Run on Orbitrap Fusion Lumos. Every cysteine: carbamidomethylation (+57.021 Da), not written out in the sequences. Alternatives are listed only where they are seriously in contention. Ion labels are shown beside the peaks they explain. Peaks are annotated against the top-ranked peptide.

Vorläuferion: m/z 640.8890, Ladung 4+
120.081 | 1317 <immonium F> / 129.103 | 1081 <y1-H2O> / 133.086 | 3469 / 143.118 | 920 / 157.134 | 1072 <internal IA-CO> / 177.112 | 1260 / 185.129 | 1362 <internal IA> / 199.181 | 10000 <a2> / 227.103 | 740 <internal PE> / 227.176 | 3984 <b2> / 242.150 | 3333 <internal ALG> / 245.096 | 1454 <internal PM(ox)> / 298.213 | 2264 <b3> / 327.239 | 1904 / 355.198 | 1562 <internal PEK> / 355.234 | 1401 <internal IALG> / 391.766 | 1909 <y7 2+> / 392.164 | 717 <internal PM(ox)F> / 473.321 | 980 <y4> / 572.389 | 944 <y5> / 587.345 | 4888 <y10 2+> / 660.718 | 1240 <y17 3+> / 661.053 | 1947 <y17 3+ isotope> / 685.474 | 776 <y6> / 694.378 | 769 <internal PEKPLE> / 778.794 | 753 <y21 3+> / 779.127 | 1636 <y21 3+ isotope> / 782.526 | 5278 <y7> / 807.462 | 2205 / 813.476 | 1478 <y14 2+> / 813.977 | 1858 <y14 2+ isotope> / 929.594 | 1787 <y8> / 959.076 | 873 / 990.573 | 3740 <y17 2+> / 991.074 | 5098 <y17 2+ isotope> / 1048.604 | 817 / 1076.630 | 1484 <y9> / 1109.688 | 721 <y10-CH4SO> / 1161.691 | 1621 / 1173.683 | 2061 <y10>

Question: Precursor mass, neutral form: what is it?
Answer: That works out to 2559.527 Da: (m/z − 1.00728) × 4.

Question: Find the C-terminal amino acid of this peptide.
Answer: K (lysine).

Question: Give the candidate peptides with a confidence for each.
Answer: LIALGLPEKPLELPM(ox)FPLVLGRK
Match probability: 99%

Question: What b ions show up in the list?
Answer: b2 and b3.

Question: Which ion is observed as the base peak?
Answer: Ion: a2. m/z: 199.181. Corresponds to the first 2 residues (LI), charge 1+, minus CO.

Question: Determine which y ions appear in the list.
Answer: y4, y5, y6, y7, y8, y9, y10, y14, y17 and y21.